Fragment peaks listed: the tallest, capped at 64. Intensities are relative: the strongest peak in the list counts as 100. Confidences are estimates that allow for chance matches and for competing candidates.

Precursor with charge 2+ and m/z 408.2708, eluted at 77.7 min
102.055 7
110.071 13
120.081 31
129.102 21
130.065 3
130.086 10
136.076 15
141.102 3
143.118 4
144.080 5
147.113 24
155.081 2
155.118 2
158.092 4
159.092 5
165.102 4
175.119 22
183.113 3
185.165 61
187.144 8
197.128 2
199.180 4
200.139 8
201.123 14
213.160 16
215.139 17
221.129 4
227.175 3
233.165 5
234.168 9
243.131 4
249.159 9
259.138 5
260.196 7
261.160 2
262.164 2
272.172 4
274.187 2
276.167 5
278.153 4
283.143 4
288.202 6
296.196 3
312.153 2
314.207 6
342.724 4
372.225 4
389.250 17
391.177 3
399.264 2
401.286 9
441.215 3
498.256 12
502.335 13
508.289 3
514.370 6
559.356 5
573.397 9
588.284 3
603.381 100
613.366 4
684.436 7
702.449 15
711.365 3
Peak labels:
y(1)-NH3 158.092
y(1) 175.119
internal-VT-H2O 183.113
a(2) 185.165
internal-TL-CO 187.144
internal-TL-H2O 197.128
internal-LL-CO 199.180
internal-VT 201.123
b(2) 213.160
internal-TL 215.139
internal-LL 227.175
y(2)-NH3 259.138
y(2) 276.167
b(3)-H2O 296.196
b(3) 314.207
y(6)-H2O++ 342.724
y(3)-NH3 372.225
y(3) 389.250
precursor-H2O++ 399.264
y(4) 502.335
y(5) 603.381
y(6)-H2O 684.436
y(6) 702.449
ID: LVTLLTR (0.99)
Modifications: none
Molecular formula: C37H70N10O10
Matched intensity: 54%
Backbone bonds with an ion: 6 of 6
Source protein: Docking protein 3 (Dok3, Q9QZK7)
Taxon: Mus musculus
Observed mass: 814.527 Da

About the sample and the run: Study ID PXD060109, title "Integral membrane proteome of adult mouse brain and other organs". The sample is from Mus musculus. Protease for the digest: trypsin.